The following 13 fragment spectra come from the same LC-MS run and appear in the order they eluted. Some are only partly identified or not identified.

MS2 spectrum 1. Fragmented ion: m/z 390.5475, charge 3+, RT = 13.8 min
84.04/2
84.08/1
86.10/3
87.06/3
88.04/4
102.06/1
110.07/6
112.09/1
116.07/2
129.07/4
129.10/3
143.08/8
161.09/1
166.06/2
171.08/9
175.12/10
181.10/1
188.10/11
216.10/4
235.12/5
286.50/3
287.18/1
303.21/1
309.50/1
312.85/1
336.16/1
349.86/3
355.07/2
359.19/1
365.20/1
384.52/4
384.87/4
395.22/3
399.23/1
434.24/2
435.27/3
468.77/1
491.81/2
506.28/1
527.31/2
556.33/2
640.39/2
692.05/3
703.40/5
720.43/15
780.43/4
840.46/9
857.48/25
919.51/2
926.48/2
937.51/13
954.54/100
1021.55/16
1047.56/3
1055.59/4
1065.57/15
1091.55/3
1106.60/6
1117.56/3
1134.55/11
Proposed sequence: NTPHFNRKR
Assignment confidence: near certain
Explained intensity: 63%
Bond coverage: 7 of 8
Order not shown by the fragments: N6-R7
Peak annotations:
| m/z | ion |
|---|---|
| 84.08 | immonium K-NH3 |
| 87.06 | a1 |
| 110.07 | immonium H |
| 112.09 | immonium R-NH3 |
| 175.12 | y1 |
| 188.10 | a2 |
| 216.10 | b2 |
| 235.12 | int PH |
| 286.50 | y6 3+ |
| 287.18 | y4 2+ |
| 303.21 | y2 |
| 384.87 | parent-NH3 3+ |
| 556.33 | y4-NH3 |
| 703.40 | y5-NH3 |
| 720.43 | y5 |
| 780.43 | int PHFNRK |
| 840.46 | y6-NH3 |
| 857.48 | y6 |
| 937.51 | y7-NH3 |
| 954.54 | y7 |
| 1055.59 | y8 |

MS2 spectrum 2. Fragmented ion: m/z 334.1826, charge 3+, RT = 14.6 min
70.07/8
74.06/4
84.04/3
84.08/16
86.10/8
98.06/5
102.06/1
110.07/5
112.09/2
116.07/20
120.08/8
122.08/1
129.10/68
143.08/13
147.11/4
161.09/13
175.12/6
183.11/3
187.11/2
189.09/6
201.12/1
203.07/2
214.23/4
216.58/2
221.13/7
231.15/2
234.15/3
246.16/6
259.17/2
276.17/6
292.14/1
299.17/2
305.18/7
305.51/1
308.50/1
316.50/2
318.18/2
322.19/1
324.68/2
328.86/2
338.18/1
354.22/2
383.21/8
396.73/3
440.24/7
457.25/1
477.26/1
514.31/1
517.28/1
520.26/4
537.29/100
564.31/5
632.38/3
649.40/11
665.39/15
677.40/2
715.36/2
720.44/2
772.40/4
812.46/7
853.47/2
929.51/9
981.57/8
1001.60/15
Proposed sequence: STFKPGHAR
Assignment confidence: near certain
Explained intensity: 48%
Bond coverage: 8 of 8
Order not shown by the fragments: none
Peak annotations:
| m/z | ion |
|---|---|
| 70.07 | immonium P |
| 74.06 | immonium T |
| 84.08 | immonium K-NH3 |
| 110.07 | immonium H |
| 112.09 | immonium R-NH3 |
| 120.08 | immonium F |
| 161.09 | a2 |
| 175.12 | y1 |
| 189.09 | b2 |
| 246.16 | y2 |
| 276.17 | int FK |
| 292.14 | int PGH |
| 324.68 | y6-NH3 2+ |
| 383.21 | y3 |
| 440.24 | y4 |
| 457.25 | y8 2+ |
| 520.26 | y5-NH3 |
| 537.29 | y5 |
| 665.39 | y6 |
| 812.46 | y7 |

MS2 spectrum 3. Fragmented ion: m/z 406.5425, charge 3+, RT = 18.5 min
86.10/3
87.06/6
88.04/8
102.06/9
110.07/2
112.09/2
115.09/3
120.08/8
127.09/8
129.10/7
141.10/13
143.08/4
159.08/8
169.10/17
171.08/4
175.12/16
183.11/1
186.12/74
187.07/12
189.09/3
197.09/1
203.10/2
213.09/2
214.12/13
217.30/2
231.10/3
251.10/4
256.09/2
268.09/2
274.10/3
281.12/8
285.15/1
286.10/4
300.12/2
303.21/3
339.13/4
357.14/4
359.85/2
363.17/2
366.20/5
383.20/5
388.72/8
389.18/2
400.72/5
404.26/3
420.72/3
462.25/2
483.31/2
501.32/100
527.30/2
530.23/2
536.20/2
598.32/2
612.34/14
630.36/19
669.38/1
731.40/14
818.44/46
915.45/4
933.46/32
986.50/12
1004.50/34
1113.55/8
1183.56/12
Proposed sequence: NVADSTEPTKR
Assignment confidence: near certain
Explained intensity: 76%
Bond coverage: 9 of 10
Order not shown by the fragments: N1-V2
Peak annotations:
| m/z | ion |
|---|---|
| 87.06 | a1 |
| 88.04 | immonium D |
| 102.06 | immonium E |
| 112.09 | immonium R-NH3 |
| 159.08 | int AD-CO |
| 171.08 | int ST-H2O |
| 175.12 | y1 |
| 186.12 | a2 |
| 187.07 | int AD |
| 189.09 | int ST |
| 197.09 | b2-NH3 |
| 203.10 | int TE-CO |
| 213.09 | int TE-H2O |
| 214.12 | b2 |
| 231.10 | int TE |
| 256.09 | int ADS-H2O |
| 274.10 | int ADS |
| 285.15 | b3 |
| 303.21 | y2 |
| 366.20 | y6 2+ |
| 400.72 | y7-H2O 2+ |
| 404.26 | y3 |
| 483.31 | y4-H2O |
| 501.32 | y4 |
| 612.34 | y5-H2O |
| 630.36 | y5 |
| 731.40 | y6 |
| 818.44 | y7 |
| 915.45 | y8-H2O |
| 933.46 | y8 |
| 986.50 | y9-H2O |
| 1004.50 | y9 |

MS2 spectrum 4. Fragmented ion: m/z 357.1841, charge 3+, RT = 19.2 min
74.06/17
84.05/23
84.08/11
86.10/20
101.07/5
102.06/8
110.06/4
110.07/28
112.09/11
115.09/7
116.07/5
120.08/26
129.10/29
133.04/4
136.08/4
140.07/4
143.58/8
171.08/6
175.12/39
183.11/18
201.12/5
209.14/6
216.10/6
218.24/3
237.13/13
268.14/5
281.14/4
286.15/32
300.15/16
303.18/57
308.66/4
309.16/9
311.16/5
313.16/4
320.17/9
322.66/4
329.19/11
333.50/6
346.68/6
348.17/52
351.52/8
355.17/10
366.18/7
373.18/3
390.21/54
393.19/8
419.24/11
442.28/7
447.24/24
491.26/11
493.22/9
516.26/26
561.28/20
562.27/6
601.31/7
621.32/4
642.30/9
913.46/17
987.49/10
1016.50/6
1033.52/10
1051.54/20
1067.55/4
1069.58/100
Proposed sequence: EVHVNTSQR
Assignment confidence: near certain
Explained intensity: 44%
Bond coverage: 5 of 8
Order not shown by the fragments: E1-H3, V4-N5
Peak annotations:
| m/z | ion |
|---|---|
| 74.06 | immonium T |
| 84.05 | immonium E-H2O |
| 101.07 | immonium Q |
| 102.06 | a1 |
| 110.07 | immonium H |
| 112.09 | immonium R-NH3 |
| 143.58 | y2-NH3 2+ |
| 175.12 | y1 |
| 201.12 | a2 |
| 281.14 | b5-H2O 2+ |
| 286.15 | y2-NH3 |
| 303.18 | y2 |
| 348.17 | b3-H2O |
| 366.18 | b3 |
| 373.18 | y3-NH3 |
| 390.21 | y3 |
| 447.24 | b4-H2O |
| 491.26 | y4 |
| 561.28 | b5-H2O |

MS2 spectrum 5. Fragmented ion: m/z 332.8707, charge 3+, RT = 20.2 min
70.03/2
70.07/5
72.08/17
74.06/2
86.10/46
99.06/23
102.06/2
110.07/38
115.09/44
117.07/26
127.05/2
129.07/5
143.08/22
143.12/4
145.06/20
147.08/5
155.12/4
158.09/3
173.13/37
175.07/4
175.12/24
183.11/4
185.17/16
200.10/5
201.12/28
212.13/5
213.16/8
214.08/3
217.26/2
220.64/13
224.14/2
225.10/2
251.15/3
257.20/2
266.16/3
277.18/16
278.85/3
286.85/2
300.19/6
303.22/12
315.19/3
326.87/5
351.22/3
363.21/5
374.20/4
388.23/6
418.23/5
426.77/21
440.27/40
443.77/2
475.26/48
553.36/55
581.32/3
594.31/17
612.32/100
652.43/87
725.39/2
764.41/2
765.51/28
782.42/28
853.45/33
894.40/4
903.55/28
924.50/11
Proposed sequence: GSSLVIHKR
Assignment confidence: near certain
Explained intensity: 57%
Bond coverage: 7 of 8
Order not shown by the fragments: G1-S2
Peak annotations:
| m/z | ion |
|---|---|
| 72.08 | immonium V |
| 86.10 | immonium L/I |
| 110.07 | immonium H |
| 117.07 | a2 |
| 127.05 | b2-H2O |
| 145.06 | b2 |
| 147.08 | int SS-CO |
| 158.09 | y1-NH3 |
| 173.13 | int SL-CO |
| 175.07 | int SS |
| 175.12 | y1 |
| 183.11 | int SL-H2O |
| 185.17 | int LV-CO |
| 201.12 | int SL |
| 212.13 | y3-NH3 2+ |
| 213.16 | int LV |
| 214.08 | b3-H2O |
| 220.64 | y3 2+ |
| 251.15 | int IH |
| 266.16 | int HK |
| 277.18 | y4 2+ |
| 300.19 | int SLV |
| 303.22 | y2 |
| 326.87 | parent-H2O 3+ |
| 426.77 | y7 2+ |
| 440.27 | y3 |
| 553.36 | y4 |
| 652.43 | y5 |
| 765.51 | y6 |
Further peaks fit a co-eluting peptide: AAAGLHSNVR, 3+, precursor 332.52. Ions: b2 143.08, y3 388.23, y4 475.26, y5 612.32, y9 924.50

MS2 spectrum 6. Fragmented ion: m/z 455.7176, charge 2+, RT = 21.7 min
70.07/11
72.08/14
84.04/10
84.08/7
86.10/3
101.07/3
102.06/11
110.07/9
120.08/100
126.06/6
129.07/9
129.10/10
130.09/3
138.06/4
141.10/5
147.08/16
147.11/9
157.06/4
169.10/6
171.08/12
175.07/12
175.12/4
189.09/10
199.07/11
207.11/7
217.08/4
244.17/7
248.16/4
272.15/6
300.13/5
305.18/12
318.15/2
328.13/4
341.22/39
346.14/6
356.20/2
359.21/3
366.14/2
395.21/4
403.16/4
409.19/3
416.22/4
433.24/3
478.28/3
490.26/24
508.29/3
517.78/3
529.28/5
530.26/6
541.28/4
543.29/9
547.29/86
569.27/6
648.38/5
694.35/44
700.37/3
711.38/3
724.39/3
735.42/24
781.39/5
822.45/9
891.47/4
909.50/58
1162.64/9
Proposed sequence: ESFGGQGTK
Assignment confidence: near certain
Explained intensity: 52%
Bond coverage: 8 of 8
Order not shown by the fragments: none
Peak annotations:
| m/z | ion |
|---|---|
| 84.04 | immonium E-H2O |
| 84.08 | immonium K-NH3 |
| 101.07 | immonium Q |
| 102.06 | a1 |
| 120.08 | immonium F |
| 129.10 | y1-H2O |
| 130.09 | y1-NH3 |
| 147.11 | y1 |
| 189.09 | a2 |
| 199.07 | b2-H2O |
| 217.08 | b2 |
| 248.16 | y2 |
| 305.18 | y3 |
| 346.14 | b3-H2O |
| 403.16 | b4-H2O |
| 416.22 | y4-NH3 |
| 433.24 | y4 |
| 490.26 | y5 |
| 529.28 | y6-H2O |
| 530.26 | y6-NH3 |
| 547.29 | y6 |
| 694.35 | y7 |
| 781.39 | y8 |
Further peaks fit a co-eluting peptide: SSSGLHPPK, 2+, precursor 455.24. Ions: b2 175.07, y2 244.17, y3 341.22, y4 478.28, b6 569.27, y6 648.38, y7 735.42, y8 822.45

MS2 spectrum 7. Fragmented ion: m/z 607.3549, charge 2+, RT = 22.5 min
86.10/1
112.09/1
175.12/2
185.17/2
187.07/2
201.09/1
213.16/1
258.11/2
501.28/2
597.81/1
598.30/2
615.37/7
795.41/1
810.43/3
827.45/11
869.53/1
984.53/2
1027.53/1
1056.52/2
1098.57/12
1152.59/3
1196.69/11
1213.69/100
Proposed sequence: LVAEVEKRNR
Assignment confidence: toss-up
Peak annotations:
| m/z | ion |
|---|---|
| 86.10 | immonium L/I |
| 112.09 | immonium R-NH3 |
| 175.12 | y1 |
| 185.17 | a2 |
| 213.16 | b2 |
| 501.28 | y8 2+ |
| 984.53 | y8-NH3 |

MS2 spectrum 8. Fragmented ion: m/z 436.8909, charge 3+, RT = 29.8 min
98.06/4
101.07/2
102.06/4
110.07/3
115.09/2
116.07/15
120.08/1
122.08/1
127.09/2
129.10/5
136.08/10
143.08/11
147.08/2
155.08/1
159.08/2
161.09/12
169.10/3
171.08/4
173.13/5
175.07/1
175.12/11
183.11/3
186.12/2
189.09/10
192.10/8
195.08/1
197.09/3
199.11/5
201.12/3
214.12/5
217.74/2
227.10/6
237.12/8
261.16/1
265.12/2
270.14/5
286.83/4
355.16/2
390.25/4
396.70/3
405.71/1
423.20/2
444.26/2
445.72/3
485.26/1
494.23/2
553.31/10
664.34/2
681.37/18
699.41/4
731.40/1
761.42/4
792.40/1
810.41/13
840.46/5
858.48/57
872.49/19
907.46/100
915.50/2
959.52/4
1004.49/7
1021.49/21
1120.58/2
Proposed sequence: STVNPEQYSKR
Assignment confidence: near certain
Explained intensity: 55%
Bond coverage: 7 of 10
Order not shown by the fragments: S1-T2, V3-N4, S9-K10
Peak annotations:
| m/z | ion |
|---|---|
| 101.07 | immonium Q |
| 102.06 | immonium E |
| 136.08 | immonium Y |
| 161.09 | a2 |
| 171.08 | b2-H2O |
| 173.13 | int TV-CO |
| 175.12 | y1 |
| 183.11 | int TV-H2O |
| 186.12 | int VN-CO |
| 189.09 | b2 |
| 199.11 | int PE-CO |
| 201.12 | int TV |
| 214.12 | int VN |
| 227.10 | int PE |
| 270.14 | b3-H2O |
| 355.16 | int PEQ |
| 390.25 | y3 |
| 396.70 | y6-H2O 2+ |
| 405.71 | y6 2+ |
| 445.72 | y7-NH3 2+ |
| 553.31 | y4 |
| 664.34 | y5-NH3 |
| 681.37 | y5 |
| 792.40 | y6-H2O |
| 810.41 | y6 |
| 907.46 | y7 |
| 1004.49 | y8-NH3 |
| 1120.58 | y9 |

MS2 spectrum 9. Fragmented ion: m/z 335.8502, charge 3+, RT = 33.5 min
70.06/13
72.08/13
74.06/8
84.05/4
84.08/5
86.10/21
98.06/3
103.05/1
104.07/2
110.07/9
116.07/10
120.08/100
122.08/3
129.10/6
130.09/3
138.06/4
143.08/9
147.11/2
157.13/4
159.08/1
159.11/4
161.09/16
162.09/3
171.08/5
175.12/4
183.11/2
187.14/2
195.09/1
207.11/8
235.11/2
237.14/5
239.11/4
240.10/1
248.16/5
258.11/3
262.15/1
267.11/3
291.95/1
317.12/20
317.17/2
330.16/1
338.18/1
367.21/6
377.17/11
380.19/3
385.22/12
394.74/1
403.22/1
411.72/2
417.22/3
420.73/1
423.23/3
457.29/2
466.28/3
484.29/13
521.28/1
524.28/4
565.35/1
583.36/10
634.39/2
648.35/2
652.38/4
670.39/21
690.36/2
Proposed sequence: FSTSVVHTK
Assignment confidence: near certain
Explained intensity: 60%
Bond coverage: 7 of 8
Order not shown by the fragments: F1-S2
Peak annotations:
| m/z | ion |
|---|---|
| 72.08 | immonium V |
| 74.06 | y1 2+ |
| 84.08 | immonium K-NH3 |
| 110.07 | immonium H |
| 116.07 | y2-NH3 2+ |
| 120.08 | immonium F |
| 129.10 | y1-H2O |
| 130.09 | y1-NH3 |
| 147.11 | y1 |
| 207.11 | a2 |
| 235.11 | b2 |
| 237.14 | int VH |
| 239.11 | int HT |
| 248.16 | y2 |
| 338.18 | int VHT |
| 367.21 | y3-H2O |
| 385.22 | y3 |
| 420.73 | y8-H2O 2+ |
| 423.23 | int SVVH |
| 466.28 | y4-H2O |
| 484.29 | y4 |
| 565.35 | y5-H2O |
| 583.36 | y5 |
| 652.38 | y6-H2O |
| 670.39 | y6 |

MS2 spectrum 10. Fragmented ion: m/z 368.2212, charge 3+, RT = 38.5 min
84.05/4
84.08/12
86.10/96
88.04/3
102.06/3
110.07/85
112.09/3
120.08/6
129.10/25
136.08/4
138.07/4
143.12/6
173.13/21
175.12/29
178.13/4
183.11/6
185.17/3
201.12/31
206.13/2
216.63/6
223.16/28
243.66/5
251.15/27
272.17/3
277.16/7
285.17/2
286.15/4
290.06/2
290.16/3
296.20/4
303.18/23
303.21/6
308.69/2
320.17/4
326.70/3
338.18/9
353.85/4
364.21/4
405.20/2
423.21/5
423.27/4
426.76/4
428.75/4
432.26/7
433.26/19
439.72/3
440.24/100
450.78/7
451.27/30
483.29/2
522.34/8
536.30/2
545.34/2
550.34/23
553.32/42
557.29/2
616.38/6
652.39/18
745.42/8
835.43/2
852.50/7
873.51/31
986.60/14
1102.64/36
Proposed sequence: HISLVIHQR
Assignment confidence: near certain
Explained intensity: 77%
Bond coverage: 7 of 8
Order not shown by the fragments: H1-I2
Peak annotations:
| m/z | ion |
|---|---|
| 84.05 | immonium Q-NH3 |
| 86.10 | immonium L/I |
| 110.07 | immonium H |
| 112.09 | immonium R-NH3 |
| 173.13 | int IS-CO |
| 175.12 | y1 |
| 183.11 | int IS-H2O |
| 201.12 | int IS |
| 223.16 | a2 |
| 251.15 | b2 |
| 277.16 | y4 2+ |
| 285.17 | y2-H2O |
| 286.15 | y2-NH3 |
| 303.18 | y2 |
| 320.17 | b3-H2O |
| 326.70 | y5 2+ |
| 338.18 | b3 |
| 423.21 | y3-NH3 |
| 423.27 | a4 |
| 426.76 | y7 2+ |
| 433.26 | b4-H2O |
| 440.24 | y3 |
| 451.27 | b4 |
| 522.34 | a5 |
| 536.30 | y4-NH3 |
| 550.34 | b5 |
| 553.32 | y4 |
| 652.39 | y5 |
| 852.50 | y7 |
| 1102.64 | parent |

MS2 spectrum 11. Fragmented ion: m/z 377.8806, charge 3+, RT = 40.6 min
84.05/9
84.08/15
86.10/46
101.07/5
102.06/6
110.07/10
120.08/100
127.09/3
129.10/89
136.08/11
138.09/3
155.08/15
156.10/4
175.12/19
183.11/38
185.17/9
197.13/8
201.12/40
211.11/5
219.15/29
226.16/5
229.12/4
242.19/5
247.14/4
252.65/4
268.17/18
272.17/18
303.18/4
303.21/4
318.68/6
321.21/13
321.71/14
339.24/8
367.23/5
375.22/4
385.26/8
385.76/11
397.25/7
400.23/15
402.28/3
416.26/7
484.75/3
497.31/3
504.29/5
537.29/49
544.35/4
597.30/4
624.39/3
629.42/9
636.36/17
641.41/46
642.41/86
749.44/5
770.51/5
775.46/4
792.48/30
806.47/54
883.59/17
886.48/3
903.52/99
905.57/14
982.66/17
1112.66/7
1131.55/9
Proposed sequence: EVPGLVHQPR
Assignment confidence: near certain
Explained intensity: 39%
Bond coverage: 8 of 9
Order not shown by the fragments: E1-V2
Peak annotations:
| m/z | ion |
|---|---|
| 84.05 | immonium E-H2O |
| 86.10 | immonium L/I |
| 101.07 | immonium Q |
| 102.06 | a1 |
| 110.07 | immonium H |
| 175.12 | y1 |
| 201.12 | a2 |
| 211.11 | b2-H2O |
| 229.12 | b2 |
| 268.17 | int PGL |
| 272.17 | y2 |
| 318.68 | y5 2+ |
| 367.23 | int VPGL |
| 375.22 | y6 2+ |
| 400.23 | y3 |
| 504.29 | int PGLVH |
| 537.29 | y4 |
| 636.36 | y5 |
| 749.44 | y6 |
| 806.47 | y7 |
| 903.52 | y8 |

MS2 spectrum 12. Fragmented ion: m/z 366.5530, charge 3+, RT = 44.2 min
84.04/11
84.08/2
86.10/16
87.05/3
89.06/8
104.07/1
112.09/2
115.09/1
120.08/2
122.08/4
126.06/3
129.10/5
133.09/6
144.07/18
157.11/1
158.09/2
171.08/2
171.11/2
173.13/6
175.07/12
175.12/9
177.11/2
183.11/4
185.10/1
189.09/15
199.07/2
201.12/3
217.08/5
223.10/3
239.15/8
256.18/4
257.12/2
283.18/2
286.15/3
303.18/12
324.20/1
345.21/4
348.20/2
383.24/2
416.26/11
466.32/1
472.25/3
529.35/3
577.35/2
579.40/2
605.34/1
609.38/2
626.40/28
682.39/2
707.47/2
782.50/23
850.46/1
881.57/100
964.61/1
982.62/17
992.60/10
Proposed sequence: DTVRPLLQR
Assignment confidence: near certain
Explained intensity: 71%
Bond coverage: 8 of 8
Order not shown by the fragments: none
Peak annotations:
| m/z | ion |
|---|---|
| 84.04 | immonium Q-NH3 |
| 86.10 | immonium L/I |
| 112.09 | immonium R-NH3 |
| 157.11 | y1-H2O |
| 158.09 | y1-NH3 |
| 173.13 | int TV-CO |
| 175.12 | y1 |
| 183.11 | int TV-H2O |
| 189.09 | a2 |
| 199.07 | b2-H2O |
| 201.12 | int TV |
| 217.08 | b2 |
| 256.18 | int VR |
| 286.15 | y2-NH3 |
| 303.18 | y2 |
| 383.24 | y6-NH3 2+ |
| 416.26 | y3 |
| 466.32 | int VRPL |
| 472.25 | b4 |
| 529.35 | y4 |
| 609.38 | y5-NH3 |
| 626.40 | y5 |
| 682.39 | b6 |
| 782.50 | y6 |
| 881.57 | y7 |
| 964.61 | y8-H2O |
| 982.62 | y8 |

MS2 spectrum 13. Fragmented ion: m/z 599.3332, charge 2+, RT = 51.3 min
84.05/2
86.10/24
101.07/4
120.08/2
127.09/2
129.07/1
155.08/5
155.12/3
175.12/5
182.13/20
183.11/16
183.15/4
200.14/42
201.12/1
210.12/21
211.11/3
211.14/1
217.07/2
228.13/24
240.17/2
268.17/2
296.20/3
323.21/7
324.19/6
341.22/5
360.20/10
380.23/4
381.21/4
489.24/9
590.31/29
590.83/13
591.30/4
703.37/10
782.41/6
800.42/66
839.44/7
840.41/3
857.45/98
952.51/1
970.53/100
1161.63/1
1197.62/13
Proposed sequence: QVIGPLTEGQR
Assignment confidence: near certain
Explained intensity: 81%
Bond coverage: 7 of 10
Order not shown by the fragments: Q1-V2, L6-T7, G9-Q10
Peak annotations:
| m/z | ion |
|---|---|
| 84.05 | immonium E-H2O |
| 86.10 | immonium L/I |
| 101.07 | a1 |
| 127.09 | int GP-CO |
| 155.08 | int GP |
| 175.12 | y1 |
| 183.15 | int PL-CO |
| 200.14 | a2 |
| 210.12 | b2-H2O |
| 211.11 | b2-NH3 |
| 211.14 | int PL |
| 228.13 | b2 |
| 268.17 | int IGP |
| 323.21 | b3-H2O |
| 324.19 | b3-NH3 |
| 341.22 | b3 |
| 360.20 | y3 |
| 380.23 | b4-H2O |
| 381.21 | b4-NH3 |
| 489.24 | y4 |
| 703.37 | y6 |
| 782.41 | y7-H2O |
| 800.42 | y7 |
| 839.44 | y8-H2O |
| 857.45 | y8 |
| 970.53 | y9 |

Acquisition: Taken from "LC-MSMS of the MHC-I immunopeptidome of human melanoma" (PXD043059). Source species: Homo sapiens. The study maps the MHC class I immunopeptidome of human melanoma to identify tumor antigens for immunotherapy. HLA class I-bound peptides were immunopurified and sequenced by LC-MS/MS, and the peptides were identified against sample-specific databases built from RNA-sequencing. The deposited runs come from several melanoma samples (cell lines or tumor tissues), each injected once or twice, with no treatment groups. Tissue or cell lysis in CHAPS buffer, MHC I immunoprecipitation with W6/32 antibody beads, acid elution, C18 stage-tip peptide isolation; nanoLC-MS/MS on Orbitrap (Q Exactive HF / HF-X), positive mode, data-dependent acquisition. Recorded for this sample: extract: MHC class I immunoprecipitated peptides. The spectra come from peptides that were not subjected to protease digestion.